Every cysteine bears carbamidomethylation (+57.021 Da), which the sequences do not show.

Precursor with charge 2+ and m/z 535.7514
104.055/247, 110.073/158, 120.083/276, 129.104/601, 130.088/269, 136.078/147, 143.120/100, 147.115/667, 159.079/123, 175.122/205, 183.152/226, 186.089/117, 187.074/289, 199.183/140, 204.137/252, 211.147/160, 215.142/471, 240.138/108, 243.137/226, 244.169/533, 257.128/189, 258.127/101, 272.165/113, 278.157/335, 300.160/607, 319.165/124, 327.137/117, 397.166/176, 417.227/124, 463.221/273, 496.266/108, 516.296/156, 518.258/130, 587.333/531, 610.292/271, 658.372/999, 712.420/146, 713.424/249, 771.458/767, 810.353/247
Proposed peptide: TSGAM(+15.99)MMLGR
Confidence: tentative
Close rivals: TSGAMM(+15.99)MLGR - doubtful; TSGAMMM(+15.99)LGR - doubtful
The peaks do not settle the modification site.
Assigned peaks for the leading candidate:
104.055/247 M immonium, 110.073/158 ?, 120.083/276 ?, 129.104/601 ?, 130.088/269 ?, 136.078/147 ?, 143.120/100 ?, 147.115/667 ?, 159.079/123 ?, 175.122/205 y1, 183.152/226 ?, 186.089/117 ?, 187.074/289 ?, 199.183/140 ?, 204.137/252 ?, 211.147/160 ?, 215.142/471 ?, 240.138/108 ?, 243.137/226 ?, 244.169/533 ?, 257.128/189 ?, 258.127/101 ?, 272.165/113 ?, 278.157/335 ?, 300.160/607 ?, 319.165/124 ?, 327.137/117 ?, 397.166/176 ?, 417.227/124 ?, 463.221/273 ?, 496.266/108 ?, 516.296/156 ?, 518.258/130 ?, 587.333/531 ?, 610.292/271 ?, 658.372/999 ?, 712.420/146 ?, 713.424/249 ?, 771.458/767 ?, 810.353/247 ?

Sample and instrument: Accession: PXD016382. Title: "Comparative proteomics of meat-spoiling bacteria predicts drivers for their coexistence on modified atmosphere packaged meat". Sample conditions: material: bacterial cells; medium: meat simulation medium; time: exponential growth phase. The enzyme used for digestion was trypsin. Acquisition details: instrument Q Exactive HF-X, fragmentation HCD.